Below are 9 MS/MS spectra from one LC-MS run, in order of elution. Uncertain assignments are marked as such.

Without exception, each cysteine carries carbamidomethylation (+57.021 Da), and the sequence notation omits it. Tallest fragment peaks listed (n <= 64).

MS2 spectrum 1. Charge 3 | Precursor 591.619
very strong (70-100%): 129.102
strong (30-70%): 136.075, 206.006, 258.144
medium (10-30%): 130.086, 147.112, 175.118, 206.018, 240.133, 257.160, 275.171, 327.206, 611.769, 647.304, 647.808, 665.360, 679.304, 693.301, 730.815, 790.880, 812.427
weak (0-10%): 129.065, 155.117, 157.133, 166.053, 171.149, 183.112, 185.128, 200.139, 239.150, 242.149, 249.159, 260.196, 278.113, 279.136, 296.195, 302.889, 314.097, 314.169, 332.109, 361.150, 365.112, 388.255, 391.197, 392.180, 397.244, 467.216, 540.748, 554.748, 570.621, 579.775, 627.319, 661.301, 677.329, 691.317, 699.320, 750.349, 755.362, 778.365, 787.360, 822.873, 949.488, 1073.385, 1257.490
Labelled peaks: 147.11 -> y1+, 275.17 -> y2+, 388.26 -> y3+, 665.36 -> y6+, 812.43 -> y7+, 949.49 -> y8+, 730.82 -> y12++, 787.36 -> y13++, 822.87 -> y14++, 200.14 -> b2+, 677.33 -> b6+, 554.75 -> b9++, 611.77 -> b11++, 693.30 -> b12++, 129.10 -> y1-H2O+, 130.09 -> y1-NH3+, 257.16 -> y2-H2O+, 258.14 -> y2-NH3+, 755.36 -> y13-CH4SO++, 790.88 -> y14-CH4SO++, 183.11 -> b2-NH3+, 296.20 -> b3-NH3+, 278.11 -> internal GGY, 365.11 -> internal SNM[+31.9898], 391.20 -> internal GGYI, 136.08 -> immonium Y
Candidate: KALSNM[+31.9898]M[+15.9949]HFGGYIQK, 85%
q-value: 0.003
Protein match: Troponin T, cardiac muscle (Tnnt2, P50752)
Position in protein: 189-203
Protein's organism: Mus musculus

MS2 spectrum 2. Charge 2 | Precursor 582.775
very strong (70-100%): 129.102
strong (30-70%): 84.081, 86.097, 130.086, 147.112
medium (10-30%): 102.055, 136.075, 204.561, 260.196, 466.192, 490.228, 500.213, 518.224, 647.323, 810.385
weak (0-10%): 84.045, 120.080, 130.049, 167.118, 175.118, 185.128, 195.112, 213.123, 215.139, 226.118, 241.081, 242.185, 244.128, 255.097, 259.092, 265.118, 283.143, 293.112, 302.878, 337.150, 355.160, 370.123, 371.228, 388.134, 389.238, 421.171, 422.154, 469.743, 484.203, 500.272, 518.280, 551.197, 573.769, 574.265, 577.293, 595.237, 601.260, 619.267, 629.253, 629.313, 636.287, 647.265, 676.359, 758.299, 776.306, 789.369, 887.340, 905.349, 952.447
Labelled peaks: 147.11 -> y1+, 260.20 -> y2+, 389.24 -> y3+, 518.28 -> y4+, 647.32 -> y5+, 810.39 -> y6+, 469.74 -> y7++, 355.16 -> b3+, 518.22 -> b4+, 647.27 -> b5+, 776.31 -> b6+, 905.35 -> b7+, 129.10 -> y1-H2O+, 130.09 -> y1-NH3+, 242.19 -> y2-H2O+, 371.23 -> y3-H2O+, 500.27 -> y4-H2O+, 629.31 -> y5-H2O+, 337.15 -> b3-H2O+, 500.21 -> b4-H2O+, 629.25 -> b5-H2O+, 758.30 -> b6-H2O+, 887.34 -> b7-H2O+, 102.06 -> a1+, 490.23 -> a4+, 619.27 -> a5+, 573.77 -> precursor-H2O++, 574.27 -> precursor-NH3++, 226.12 -> internal D[-18.0106]K, 241.08 -> internal EE-H2O, 259.09 -> internal EE, 265.12 -> internal YE-CO, 293.11 -> internal YE, 370.12 -> internal EEE-H2O, 388.13 -> internal EEE, 422.15 -> internal YEE, 551.20 -> internal YEEE, 84.05 -> immonium E-H2O, 84.08 -> immonium K-NH3, 86.10 -> immonium L/I, 136.08 -> immonium Y
Candidate: ED[-18.0106]KYEEEIK, 55%; or E[-18.0106]DKYEEEIK, 35%
Positional isomers that this scan does not fully resolve.

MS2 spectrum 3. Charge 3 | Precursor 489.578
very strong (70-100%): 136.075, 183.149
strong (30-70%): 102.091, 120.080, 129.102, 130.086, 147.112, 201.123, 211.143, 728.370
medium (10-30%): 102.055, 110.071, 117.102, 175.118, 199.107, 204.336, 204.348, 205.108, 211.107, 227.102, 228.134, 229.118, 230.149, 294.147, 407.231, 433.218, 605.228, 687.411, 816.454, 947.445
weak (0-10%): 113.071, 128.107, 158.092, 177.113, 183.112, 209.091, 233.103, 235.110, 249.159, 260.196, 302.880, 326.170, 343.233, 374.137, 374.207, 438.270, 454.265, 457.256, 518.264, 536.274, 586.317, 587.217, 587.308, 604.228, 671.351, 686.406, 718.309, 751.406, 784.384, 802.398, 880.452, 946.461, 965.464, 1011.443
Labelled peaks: 147.11 -> y1+, 294.15 -> y2+, 407.23 -> y3+, 536.27 -> y4+, 228.13 -> b2+, 438.27 -> b4+, 129.10 -> y1-H2O+, 130.09 -> y1-NH3+, 230.15 -> y2-CH4SO+, 343.23 -> y3-CH4SO+, 518.26 -> y4-H2O+, 1011.44 -> y9-H2O+, 211.11 -> b2-NH3+, 374.21 -> internal PIY, 102.06 -> immonium E, 136.08 -> immonium Y
Candidate: VQPIYGGTN[+0.9840]EIM[+15.9949]K, 85%; or VQ[+0.9840]PIYGGTNEIM[+15.9949]K, 5%
Positional isomers that this scan does not fully resolve.
Protein match: Long-chain specific acyl-CoA dehydrogenase, mitochondrial (Acadl, P51174)
Position in protein: 407-419
Protein's organism: Mus musculus

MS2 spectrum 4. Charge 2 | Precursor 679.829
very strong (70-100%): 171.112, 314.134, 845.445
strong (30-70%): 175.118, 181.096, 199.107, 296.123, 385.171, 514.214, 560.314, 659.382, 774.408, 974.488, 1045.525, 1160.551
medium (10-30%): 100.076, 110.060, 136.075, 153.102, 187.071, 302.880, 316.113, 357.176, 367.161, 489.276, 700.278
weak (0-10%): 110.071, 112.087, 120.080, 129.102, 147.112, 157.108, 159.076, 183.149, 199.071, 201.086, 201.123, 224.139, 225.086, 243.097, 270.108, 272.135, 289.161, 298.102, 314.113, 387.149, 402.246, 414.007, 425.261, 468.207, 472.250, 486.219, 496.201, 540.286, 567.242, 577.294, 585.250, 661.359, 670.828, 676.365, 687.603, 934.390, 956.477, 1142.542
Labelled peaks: 175.12 -> y1+, 289.16 -> y2+, 402.25 -> y3+, 489.28 -> y4+, 560.31 -> y5+, 659.38 -> y6+, 774.41 -> y7+, 845.45 -> y8+, 974.49 -> y9+, 1045.53 -> y10+, 1160.55 -> y11+, 199.11 -> b2+, 314.13 -> b3+, 385.17 -> b4+, 514.21 -> b5+, 585.25 -> b6+, 700.28 -> b7+, 157.11 -> y1-H2O+, 272.14 -> y2-NH3+, 472.25 -> y4-NH3+, 956.48 -> y9-H2O+, 1142.54 -> y11-H2O+, 181.10 -> b2-H2O+, 296.12 -> b3-H2O+, 367.16 -> b4-H2O+, 496.20 -> b5-H2O+, 567.24 -> b6-H2O+, 171.11 -> a2+, 357.18 -> a4+, 486.22 -> a5+, 670.83 -> precursor-H2O++, 159.08 -> internal AS, 187.07 -> internal DA, 201.09 -> internal AE, 201.12 -> internal SL, 298.10 -> internal DAE-H2O, 316.11 -> internal DAE, 387.15 -> internal DAEA, 112.09 -> immonium R-NH3
Candidate: [+26.0157]-ATDAEADVASLNR, 70%

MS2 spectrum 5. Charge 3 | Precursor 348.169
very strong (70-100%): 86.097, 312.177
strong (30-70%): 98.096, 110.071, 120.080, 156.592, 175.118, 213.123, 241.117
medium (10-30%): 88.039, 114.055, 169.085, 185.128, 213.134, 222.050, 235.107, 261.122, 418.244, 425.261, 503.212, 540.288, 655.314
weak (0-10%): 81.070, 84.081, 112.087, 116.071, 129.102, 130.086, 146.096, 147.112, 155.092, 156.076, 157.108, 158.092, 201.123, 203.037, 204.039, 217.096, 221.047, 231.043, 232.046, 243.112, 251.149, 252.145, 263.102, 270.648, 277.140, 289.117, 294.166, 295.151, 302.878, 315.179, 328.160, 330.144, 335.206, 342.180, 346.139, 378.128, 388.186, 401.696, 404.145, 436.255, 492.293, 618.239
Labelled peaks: 175.12 -> y1+, 312.18 -> y2+, 156.59 -> y2++, 425.26 -> y3+, 213.13 -> y3++, 540.29 -> y4+, 270.65 -> y4++, 655.31 -> y5+, 328.16 -> y5++, 401.70 -> y6++, 241.12 -> b2+, 388.19 -> b3+, 503.21 -> b4+, 618.24 -> b5+, 157.11 -> y1-H2O+, 158.09 -> y1-NH3+, 294.17 -> y2-H2O+, 295.15 -> y2-NH3+, 98.10 -> a1+, 213.12 -> a2+, 235.11 -> internal DF-CO, 251.15 -> internal IH, 263.10 -> internal DF, 378.13 -> internal DFD, 86.10 -> immonium L/I, 88.04 -> immonium D, 110.07 -> immonium H, 112.09 -> immonium R-NH3, 120.08 -> immonium F
Candidate: [+26.0157]-VDFDDIHR, 85%
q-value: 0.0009

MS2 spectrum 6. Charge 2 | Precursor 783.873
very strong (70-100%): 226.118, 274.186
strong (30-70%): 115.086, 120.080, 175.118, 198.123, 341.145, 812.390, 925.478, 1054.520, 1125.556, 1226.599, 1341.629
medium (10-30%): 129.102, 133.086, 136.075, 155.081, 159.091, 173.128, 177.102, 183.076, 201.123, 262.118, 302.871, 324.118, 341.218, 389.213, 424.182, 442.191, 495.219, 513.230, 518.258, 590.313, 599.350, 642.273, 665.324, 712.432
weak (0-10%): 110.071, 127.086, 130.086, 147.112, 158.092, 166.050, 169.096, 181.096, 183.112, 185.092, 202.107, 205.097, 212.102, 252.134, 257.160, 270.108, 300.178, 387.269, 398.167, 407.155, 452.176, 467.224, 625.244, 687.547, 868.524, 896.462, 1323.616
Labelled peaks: 175.12 -> y1+, 274.19 -> y2+, 389.21 -> y3+, 518.26 -> y4+, 665.32 -> y5+, 812.39 -> y6+, 925.48 -> y7+, 1054.52 -> y8+, 1125.56 -> y9+, 1226.60 -> y10+, 1341.63 -> y11+, 226.12 -> b2+, 341.15 -> b3+, 442.19 -> b4+, 513.23 -> b5+, 642.27 -> b6+, 158.09 -> y1-NH3+, 257.16 -> y2-NH3+, 1323.62 -> y11-H2O+, 324.12 -> b3-NH3+, 424.18 -> b4-H2O+, 495.22 -> b5-H2O+, 625.24 -> b6-NH3+, 198.12 -> a2+, 120.08 -> immonium F
Candidate: [+26.0157]-AQDTAELFFEDVR, 80%

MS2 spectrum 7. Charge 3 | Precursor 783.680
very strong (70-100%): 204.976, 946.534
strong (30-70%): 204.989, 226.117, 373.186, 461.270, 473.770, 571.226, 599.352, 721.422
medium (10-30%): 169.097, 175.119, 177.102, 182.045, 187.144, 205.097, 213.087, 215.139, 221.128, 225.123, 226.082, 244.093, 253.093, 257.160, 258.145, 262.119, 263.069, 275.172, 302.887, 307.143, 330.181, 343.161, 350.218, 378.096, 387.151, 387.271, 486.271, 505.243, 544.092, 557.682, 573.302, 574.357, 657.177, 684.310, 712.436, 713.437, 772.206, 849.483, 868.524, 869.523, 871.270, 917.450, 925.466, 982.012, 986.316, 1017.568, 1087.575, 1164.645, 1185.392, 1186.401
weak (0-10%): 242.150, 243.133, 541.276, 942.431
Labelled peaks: 275.17 -> y2+, 461.27 -> y4+, 574.36 -> y5+, 721.42 -> y6+, 849.48 -> y7+, 946.53 -> y8+, 473.77 -> y8++, 1017.57 -> y9+, 1164.65 -> y10+, 263.07 -> b2+, 544.09 -> b4+, 657.18 -> b5+, 772.21 -> b6+, 871.27 -> b7+, 1185.39 -> b10+, 257.16 -> y2-H2O+, 258.15 -> y2-NH3+, 343.16 -> internal VNE, 373.19 -> internal PQF, 486.27 -> internal PQFL, 573.30 -> internal PQFLS, 1186.40 -> b10+ M+1
Candidate: DM[+15.9949]DLIDVNEAFAPQFLSVQK plus an iron(III) ion in place of three protons (+52.911 Da), site not determined, 90%
Protein match: 3-ketoacyl-CoA thiolase, mitochondrial (Acaa2, Q8BWT1)
Position in protein: 313-332
Protein's organism: Mus musculus

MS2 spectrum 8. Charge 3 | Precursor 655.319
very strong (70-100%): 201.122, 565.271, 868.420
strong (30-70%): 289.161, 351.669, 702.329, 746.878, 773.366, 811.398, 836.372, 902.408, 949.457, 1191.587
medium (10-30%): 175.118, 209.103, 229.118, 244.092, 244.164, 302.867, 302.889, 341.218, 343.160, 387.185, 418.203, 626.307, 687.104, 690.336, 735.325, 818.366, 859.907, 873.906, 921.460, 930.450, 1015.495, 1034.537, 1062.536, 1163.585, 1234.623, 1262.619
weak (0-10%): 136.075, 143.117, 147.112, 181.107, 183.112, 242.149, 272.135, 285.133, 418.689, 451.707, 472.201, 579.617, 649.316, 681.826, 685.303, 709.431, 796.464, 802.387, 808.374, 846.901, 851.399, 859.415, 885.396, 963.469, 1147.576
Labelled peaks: no assignments
Candidate: no reliable match

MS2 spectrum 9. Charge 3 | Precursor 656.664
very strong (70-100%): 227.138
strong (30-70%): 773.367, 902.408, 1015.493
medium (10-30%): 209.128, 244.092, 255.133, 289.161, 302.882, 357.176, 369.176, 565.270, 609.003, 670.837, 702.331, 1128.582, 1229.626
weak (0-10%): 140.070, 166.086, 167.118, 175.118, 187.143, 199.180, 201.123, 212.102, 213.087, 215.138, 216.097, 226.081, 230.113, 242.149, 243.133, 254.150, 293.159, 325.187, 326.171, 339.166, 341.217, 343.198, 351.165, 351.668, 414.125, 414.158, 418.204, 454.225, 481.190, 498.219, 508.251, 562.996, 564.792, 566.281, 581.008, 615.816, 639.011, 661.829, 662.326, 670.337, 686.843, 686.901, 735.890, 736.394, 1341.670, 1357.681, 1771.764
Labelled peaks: 175.12 -> y1+, 289.16 -> y2+, 418.20 -> y3+, 565.27 -> y4+, 702.33 -> y5+, 351.67 -> y5++, 773.37 -> y6+, 902.41 -> y7+, 1015.49 -> y8+, 508.25 -> y8++, 1128.58 -> y9+, 564.79 -> y9++, 1229.63 -> y10+, 1357.68 -> y11+, 735.89 -> y12++, 255.13 -> b2+, 369.18 -> b3+, 498.22 -> b4+, 670.34 -> y11-H2O++, 670.84 -> y11-NH3++, 351.17 -> b3-H2O+, 481.19 -> b4-NH3+, 227.14 -> a2+, 187.14 -> internal TL-CO, 212.10 -> internal QT-H2O, 215.14 -> internal TL, 216.10 -> internal NE-CO, 226.08 -> internal NE-H2O, 230.11 -> internal QT, 242.15 -> internal LQ, 243.13 -> internal EL, 244.09 -> internal NE, 325.19 -> internal LQT-H2O, 339.17 -> internal LNE-H2O, 343.20 -> internal LQT, 357.18 -> internal LNE, 736.39 -> y12++ M+1
Candidate: [+26.0157]-DLNELQTLIEAHFENR, 75%

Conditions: The sample comes from Mus musculus. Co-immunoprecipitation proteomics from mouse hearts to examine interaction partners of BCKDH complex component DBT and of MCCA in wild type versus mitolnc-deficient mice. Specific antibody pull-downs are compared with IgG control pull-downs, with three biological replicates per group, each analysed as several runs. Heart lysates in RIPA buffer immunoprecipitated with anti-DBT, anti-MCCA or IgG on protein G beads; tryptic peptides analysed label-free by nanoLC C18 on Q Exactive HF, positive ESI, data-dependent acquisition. Sample conditions: genotype: wild type; treatment: anti-MCCA antibody pull-down. Protease for the digest: trypsin. Frag. method: HCD.